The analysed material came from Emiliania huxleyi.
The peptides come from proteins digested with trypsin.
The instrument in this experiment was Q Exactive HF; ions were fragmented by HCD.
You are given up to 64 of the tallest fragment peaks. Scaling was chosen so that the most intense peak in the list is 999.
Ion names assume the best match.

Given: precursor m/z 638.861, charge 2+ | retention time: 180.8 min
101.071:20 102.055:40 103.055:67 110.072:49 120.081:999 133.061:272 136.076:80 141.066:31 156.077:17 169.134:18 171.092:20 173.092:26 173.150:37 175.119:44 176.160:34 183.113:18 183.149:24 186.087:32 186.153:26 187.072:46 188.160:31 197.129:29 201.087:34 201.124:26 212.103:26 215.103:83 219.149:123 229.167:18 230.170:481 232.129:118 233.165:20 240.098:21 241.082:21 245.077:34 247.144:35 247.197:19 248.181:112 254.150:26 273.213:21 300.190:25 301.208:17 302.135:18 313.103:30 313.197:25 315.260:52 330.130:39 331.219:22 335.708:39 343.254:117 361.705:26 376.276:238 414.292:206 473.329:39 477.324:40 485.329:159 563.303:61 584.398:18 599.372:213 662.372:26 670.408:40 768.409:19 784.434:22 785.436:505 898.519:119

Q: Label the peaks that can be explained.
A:
133.061 y1 +N
232.129 y2 +V
343.254 b1 +[TMT6plex]-L
414.292 b2 +A
485.329 b3 +A
599.372 b4 +N
670.408 b5 +A
785.436 b6 +D
898.519 b7 +L
215.103 y2-NH3
768.409 b6-NH3
315.260 a1
186.087 internal-AN
187.072 internal-AD
219.149 internal-FV-CO
247.144 internal-FV
120.081 F immonium
230.170 tag ion

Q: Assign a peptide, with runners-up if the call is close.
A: [TMT6plex]-LAANADLFVN (0.99)

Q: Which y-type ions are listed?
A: y1 and y2.